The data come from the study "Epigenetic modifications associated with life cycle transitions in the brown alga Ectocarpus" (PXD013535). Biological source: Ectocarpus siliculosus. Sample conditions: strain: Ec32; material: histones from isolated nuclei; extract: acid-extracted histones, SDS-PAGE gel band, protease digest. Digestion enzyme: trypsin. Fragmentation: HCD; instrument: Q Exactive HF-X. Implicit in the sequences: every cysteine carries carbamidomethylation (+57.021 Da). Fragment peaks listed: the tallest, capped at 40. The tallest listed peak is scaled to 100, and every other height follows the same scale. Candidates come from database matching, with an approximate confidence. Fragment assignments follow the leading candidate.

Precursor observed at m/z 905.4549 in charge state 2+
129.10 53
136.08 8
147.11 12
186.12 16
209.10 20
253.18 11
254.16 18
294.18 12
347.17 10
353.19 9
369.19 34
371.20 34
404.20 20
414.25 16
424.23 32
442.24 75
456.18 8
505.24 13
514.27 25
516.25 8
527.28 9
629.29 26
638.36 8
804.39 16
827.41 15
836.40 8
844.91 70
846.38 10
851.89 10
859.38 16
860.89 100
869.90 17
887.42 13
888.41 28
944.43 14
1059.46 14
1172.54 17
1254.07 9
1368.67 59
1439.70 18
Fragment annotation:
442.24 b6
1368.67 y12
129.10 y1-H2O
371.20 b5
424.23 b6-H2O
629.29 y5
514.27 y4
1439.70 y13
1172.54 y10
414.25 a6
186.12 GK internal
944.43 y8
1059.46 y9
294.18 y2
147.11 y1
353.19 b5-H2O
638.36 b8
136.08 immonium Y
Proposed sequence: AGGGKAPVIDVTDN(deam)GYFK (0.99)
Calculated mass: 1808.8945 Da; Mass error: +0.4 ppm; Bond coverage: 9 of 17; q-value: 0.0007; Organism: Ectocarpus siliculosus; Residues whose order the peaks leave open: A1-K5, P7-V8, V11-D13, G15-Y16